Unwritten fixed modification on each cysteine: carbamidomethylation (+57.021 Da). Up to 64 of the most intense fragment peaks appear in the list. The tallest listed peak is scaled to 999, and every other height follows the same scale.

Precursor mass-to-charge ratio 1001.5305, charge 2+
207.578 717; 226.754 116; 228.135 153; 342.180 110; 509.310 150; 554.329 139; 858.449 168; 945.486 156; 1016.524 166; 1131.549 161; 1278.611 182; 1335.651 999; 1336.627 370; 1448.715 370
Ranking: {"VGAVNLIGFDASPSEVEGLK": "probable, 90%"}
Molecular formula: C89H144N22O30
Theoretical neutral mass: 2001.0419 Da
Bond coverage: 8 of 19
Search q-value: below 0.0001
Source protein: Sugar ABC transporter periplasmic protein (RAM_08080, A0A9R0U6Z0)
Location: 252-271
Protein's organism: Amycolatopsis mediterranei
Precursor neutral mass: 2001.046 Da
Ion assignments:
- b3, 228.135
- b6, 554.329
- y8, 858.449
- y9, 945.486
- y10, 1016.524
- y11, 1131.549
- y12, 1278.611
- y13, 1335.651
- y14, 1448.715

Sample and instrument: The sample analysed here came from Amycolatopsis mediterranei S699. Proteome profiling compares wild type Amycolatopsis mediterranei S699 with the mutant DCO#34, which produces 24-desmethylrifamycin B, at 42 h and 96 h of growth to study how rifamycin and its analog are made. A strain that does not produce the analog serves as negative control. Experimental condition: material: cells. The proteins were cleaved with trypsin. Analysis was carried out on Q Exactive.